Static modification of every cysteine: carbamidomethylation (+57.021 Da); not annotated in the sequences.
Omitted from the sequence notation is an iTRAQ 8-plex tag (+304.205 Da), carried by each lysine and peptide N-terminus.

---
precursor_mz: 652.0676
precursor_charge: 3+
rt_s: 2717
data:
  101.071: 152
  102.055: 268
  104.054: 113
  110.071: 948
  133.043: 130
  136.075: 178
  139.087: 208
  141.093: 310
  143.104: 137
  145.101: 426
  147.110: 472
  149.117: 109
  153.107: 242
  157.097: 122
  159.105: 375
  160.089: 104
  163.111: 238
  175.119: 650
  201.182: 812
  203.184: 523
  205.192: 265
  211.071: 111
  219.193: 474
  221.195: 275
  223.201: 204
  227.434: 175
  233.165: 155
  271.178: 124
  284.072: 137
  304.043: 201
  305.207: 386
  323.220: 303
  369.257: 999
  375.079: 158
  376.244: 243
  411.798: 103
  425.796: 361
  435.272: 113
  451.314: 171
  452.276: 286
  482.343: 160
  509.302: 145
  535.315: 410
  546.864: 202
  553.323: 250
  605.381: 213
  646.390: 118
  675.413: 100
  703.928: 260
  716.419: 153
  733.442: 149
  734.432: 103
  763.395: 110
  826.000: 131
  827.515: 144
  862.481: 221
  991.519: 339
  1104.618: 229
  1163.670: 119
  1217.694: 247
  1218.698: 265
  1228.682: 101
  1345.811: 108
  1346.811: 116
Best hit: KLLEEQGIFLR (confident, 99%)
Mods: only the fixed ones
Chemical formula: C76[13C]14H152N22[15N]2O23
Monoisotopic mass: 1953.1873 Da
Intensity explained: 33%
Backbone bonds with an ion: 9 of 10
Stretches of unproven order: F9-L10
Fragment ions:
ion	m/z
Imm-Q	101.071
Imm-E	102.055
y1+	175.119
y2-NH3+	271.178
b1++	369.257
b2++	425.796
y3+	435.272
b3++	482.343
b4++	546.864
y5+	605.381
p-NH3+++	646.390
b6++	675.413
b7++	703.928
y6-NH3+	716.419
y6+	733.442
y7+	862.481
y8+	991.519
y9+	1104.618
y10+	1217.694
y10+ isotope	1218.698

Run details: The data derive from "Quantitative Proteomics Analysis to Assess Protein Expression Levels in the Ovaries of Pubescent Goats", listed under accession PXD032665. Source species: Capra hircus. Experimental condition: strain: Anhui white goat; material: ovary; itraq mix: prepubertal and pubertal ovaries. Proteins were cut into peptides with trypsin. Instrument | Q Exactive HF.